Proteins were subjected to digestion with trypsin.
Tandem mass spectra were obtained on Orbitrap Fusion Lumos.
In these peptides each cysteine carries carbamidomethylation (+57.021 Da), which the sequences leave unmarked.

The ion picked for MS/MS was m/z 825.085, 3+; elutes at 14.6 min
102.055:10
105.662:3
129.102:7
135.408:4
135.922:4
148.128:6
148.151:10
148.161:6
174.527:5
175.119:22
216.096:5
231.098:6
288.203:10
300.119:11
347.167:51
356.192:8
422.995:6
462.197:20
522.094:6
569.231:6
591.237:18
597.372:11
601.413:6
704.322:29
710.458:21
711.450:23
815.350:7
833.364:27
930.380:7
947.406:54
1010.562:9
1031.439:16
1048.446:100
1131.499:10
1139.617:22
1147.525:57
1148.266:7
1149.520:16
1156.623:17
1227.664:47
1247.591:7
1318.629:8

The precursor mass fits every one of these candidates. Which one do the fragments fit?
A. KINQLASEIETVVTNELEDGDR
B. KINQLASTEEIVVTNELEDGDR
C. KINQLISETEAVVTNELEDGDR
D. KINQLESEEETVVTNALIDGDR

Best fit: C
Matched b and y ion counts: 11 for A, 11 for B, 13 for C and 4 for D.

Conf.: firm
Fragment annotation: Imm-E = 102.055; y1 = 175.119; int. TN = 216.096; int. ET = 231.098; y3 = 347.167; int. INQ = 356.192; y4 = 462.197; y5 = 591.237; b5 = 597.372; y6 = 704.322; b6 = 710.458; y7-H2O = 815.350; y7 = 833.364; y8-NH3 = 930.380; y8 = 947.406; b9-NH3 = 1010.562; y9-NH3 = 1031.439; y9 = 1048.446; y10 = 1147.525; b10 = 1156.623; b11 = 1227.664